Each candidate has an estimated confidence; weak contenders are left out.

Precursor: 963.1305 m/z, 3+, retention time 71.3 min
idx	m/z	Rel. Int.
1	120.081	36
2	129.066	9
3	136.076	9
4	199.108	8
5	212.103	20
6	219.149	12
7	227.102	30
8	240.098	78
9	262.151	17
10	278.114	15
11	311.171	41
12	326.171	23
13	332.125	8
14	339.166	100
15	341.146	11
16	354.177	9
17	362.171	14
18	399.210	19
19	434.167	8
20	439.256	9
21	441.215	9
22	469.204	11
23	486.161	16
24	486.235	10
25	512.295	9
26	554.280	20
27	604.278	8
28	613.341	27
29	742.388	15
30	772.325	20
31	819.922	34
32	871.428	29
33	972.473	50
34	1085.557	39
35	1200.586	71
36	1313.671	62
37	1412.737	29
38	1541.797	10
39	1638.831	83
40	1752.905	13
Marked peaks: b3 = 339.166, y14 = 1638.831, b2 = 240.098, y10 = 1200.586, y11 = 1313.671, y8 = 972.473, a3 = 311.171, y9 = 1085.557, imm(F) = 120.081, y14^2 = 819.922, int PE = 227.102, y7 = 871.428, y12 = 1412.737, y5 = 613.341, int PEV = 326.171, int PEVLD = 554.280, b7 = 772.325, a2 = 212.103, y3 = 399.210, y2 = 262.151, y6 = 742.388, int YN = 278.114, int VFD = 362.171, int NPE = 341.146, b4-NH3 = 469.204, b4 = 486.235, imm(Y) = 136.076, int PEVL = 439.256, y4 = 512.295, int FDNG = 434.167, int PE-CO = 199.108
Shortlist:
  (pyro)-QQVFDNGSIYNPEVLDITEETLHSR (confidence 99%)
Mods: cyclisation to pyroglutamate on the N-terminus; Formula: C126H191N33O45; Monoisotopic mass: 2886.3672 Da; From protein: Large ribosomal subunit protein uL10 (RPLP0, P05388); Position in protein: 190-214; Order not fixed by the main ion series: Q1-Q2, D5-G7, S8-N11, P12-E13, S24-R25

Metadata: The sample comes from Homo sapiens. Conditions of this sample: clinical group: histologically normal; time: adult; material: monocytes; extract: basic reversed-phase peptide fractionation; method: basic reversed-phase fractionation, LTQ Orbitrap Elite; fraction: 08. Fragmentation | HCD.